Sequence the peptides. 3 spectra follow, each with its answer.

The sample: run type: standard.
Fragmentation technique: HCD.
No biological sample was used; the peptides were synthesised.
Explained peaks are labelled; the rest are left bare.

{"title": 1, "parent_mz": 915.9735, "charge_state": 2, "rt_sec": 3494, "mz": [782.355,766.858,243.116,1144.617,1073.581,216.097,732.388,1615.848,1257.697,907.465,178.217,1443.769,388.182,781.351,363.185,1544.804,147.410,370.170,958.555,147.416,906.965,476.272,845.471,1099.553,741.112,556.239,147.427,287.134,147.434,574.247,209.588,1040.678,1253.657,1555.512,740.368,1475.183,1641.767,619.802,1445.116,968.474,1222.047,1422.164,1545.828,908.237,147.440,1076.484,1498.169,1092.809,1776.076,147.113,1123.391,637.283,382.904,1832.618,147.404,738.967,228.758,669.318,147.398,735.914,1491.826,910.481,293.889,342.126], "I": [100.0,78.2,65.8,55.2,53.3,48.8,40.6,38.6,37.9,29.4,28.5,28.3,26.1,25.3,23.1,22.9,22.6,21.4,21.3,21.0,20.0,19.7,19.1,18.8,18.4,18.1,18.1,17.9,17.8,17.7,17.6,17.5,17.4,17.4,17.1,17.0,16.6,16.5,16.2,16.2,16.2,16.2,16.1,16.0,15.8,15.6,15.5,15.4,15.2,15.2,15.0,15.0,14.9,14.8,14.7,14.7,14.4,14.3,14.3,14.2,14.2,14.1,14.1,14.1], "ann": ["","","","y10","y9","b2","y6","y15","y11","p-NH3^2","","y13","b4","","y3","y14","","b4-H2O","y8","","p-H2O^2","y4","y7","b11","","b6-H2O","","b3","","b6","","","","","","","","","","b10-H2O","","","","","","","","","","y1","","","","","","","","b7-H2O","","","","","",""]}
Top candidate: SQATGELADLIQQLSEK (very high)
Bonds covered: 12 of 16

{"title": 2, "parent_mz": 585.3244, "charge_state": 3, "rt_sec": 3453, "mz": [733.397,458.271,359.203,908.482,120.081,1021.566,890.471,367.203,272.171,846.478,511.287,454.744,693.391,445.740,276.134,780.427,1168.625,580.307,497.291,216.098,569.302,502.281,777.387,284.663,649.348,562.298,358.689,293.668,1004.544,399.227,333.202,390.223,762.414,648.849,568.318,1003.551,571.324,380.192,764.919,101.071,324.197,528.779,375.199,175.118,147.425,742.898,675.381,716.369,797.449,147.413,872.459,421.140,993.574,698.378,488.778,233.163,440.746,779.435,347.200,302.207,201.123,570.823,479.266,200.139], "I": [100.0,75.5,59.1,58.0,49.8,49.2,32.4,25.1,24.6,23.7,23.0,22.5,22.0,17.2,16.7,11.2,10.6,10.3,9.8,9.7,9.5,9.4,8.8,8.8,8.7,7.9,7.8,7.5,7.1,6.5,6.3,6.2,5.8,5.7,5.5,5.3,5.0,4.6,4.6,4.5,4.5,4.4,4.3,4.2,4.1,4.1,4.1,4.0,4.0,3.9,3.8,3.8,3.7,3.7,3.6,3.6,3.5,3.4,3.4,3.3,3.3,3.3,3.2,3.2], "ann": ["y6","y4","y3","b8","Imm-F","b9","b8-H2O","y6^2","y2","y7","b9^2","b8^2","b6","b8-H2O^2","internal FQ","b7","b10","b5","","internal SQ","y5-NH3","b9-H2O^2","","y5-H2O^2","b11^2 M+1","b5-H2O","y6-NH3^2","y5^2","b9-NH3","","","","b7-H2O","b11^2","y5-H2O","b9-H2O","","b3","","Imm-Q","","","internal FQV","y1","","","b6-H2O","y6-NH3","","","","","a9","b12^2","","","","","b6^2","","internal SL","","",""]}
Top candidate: ELHSLISQLFQVSPR (very high)
Bonds covered: 11 of 14

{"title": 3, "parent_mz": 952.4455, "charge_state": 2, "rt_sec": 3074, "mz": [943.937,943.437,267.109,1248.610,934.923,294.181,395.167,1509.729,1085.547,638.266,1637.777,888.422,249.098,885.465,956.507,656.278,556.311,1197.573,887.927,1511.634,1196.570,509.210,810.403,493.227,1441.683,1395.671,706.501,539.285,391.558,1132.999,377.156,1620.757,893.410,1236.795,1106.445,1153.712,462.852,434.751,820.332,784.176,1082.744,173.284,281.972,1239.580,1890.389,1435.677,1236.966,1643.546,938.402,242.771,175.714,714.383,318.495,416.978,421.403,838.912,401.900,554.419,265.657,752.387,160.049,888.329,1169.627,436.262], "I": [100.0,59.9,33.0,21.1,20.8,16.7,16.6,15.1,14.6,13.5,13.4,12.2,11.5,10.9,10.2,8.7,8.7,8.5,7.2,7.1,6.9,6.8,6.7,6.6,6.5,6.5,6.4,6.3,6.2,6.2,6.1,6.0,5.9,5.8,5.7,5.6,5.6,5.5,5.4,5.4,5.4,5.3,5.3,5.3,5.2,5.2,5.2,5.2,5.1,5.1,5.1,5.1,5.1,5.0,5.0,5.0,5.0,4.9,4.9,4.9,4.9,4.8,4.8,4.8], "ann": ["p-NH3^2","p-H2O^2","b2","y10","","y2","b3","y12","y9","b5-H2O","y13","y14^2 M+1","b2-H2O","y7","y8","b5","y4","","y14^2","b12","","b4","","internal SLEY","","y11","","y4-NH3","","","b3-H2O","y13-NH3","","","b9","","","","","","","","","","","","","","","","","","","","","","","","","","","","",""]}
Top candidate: EHQNFYEASLEYVFK (very high)
Bonds covered: 12 of 14